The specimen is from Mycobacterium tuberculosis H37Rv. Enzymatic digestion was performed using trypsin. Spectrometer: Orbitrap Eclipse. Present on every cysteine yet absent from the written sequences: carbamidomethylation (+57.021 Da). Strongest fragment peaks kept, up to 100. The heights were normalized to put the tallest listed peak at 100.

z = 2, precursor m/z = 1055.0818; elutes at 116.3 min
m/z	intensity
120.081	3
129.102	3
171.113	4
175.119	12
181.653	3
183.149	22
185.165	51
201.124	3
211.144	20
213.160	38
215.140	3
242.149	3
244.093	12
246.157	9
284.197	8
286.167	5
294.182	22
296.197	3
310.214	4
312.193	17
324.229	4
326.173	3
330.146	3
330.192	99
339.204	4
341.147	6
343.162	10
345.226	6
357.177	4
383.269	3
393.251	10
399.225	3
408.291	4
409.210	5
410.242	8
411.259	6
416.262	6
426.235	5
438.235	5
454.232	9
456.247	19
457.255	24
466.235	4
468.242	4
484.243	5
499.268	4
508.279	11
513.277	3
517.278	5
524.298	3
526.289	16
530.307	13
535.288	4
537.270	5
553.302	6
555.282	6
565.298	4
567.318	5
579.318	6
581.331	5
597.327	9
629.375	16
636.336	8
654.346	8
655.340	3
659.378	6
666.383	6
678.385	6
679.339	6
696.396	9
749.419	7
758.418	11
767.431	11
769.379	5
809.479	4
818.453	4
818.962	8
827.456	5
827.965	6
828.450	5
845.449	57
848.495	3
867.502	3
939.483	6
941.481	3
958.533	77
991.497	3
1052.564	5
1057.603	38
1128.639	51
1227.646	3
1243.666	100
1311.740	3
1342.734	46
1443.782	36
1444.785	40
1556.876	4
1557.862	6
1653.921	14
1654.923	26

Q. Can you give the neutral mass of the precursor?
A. 2108.149 Da, which is the difference m/z − 1.00728 multiplied by 2.

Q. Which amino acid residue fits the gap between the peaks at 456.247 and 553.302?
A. Difference 97.055, in line with proline (P) (residue mass 97.053).

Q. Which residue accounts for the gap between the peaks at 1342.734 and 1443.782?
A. The peaks are 101.048 apart, matching threonine (T) with residue mass 101.048.

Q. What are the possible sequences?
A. LVAGDPLTVDAVISEVNAVAR
Assignment confidence: 99%

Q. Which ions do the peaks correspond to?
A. 171.11 int(VA); 175.12 y1; 183.15 int(PL-CO); 185.17 a2; 201.12 int(TV); 211.14 int(PL); 213.16 b2; 215.14 int(LT); 242.15 int(AVA); 244.09 int(AGD); 246.16 y2; 284.20 b3; 294.18 int(PLT-H2O); 312.19 int(PLT); 326.17 int(DPL); 341.15 int(AGDP); 343.16 int(EVN); 345.23 y3; 399.23 int(DAVI); 411.26 int(PLTV); 416.26 y4; 438.24 b5-H2O; 456.25 b5; 513.28 y5-NH3; 526.29 int(PLTVD); 530.31 y5; 535.29 b6-H2O; 553.30 b6; 597.33 int(PLTVDA); 629.38 y6; 666.38 b7; 749.42 b8-H2O; 758.42 y7; 767.43 b8; 818.45 y16-H2O++; 827.46 y16++; 827.97 y16++ isotope; 845.45 y8; 848.50 b9-H2O; 958.53 y9; 1052.56 b11; 1057.60 y10; 1128.64 y11; 1243.67 y12; 1342.73 y13; 1443.78 y14; 1444.79 y14 isotope; 1556.88 y15; 1653.92 y16; 1654.92 y16 isotope

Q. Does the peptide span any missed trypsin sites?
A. No missed cleavages.

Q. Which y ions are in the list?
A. y1, y2, y3, y4, y5, y6, y7, y8, y9, y10, y11, y12, y13, y14, y15 and y16.

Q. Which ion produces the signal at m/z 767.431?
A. The peak at m/z 767.431 is assigned to b8, which represents the first 8 residues (LVAGDPLT), charge 1+.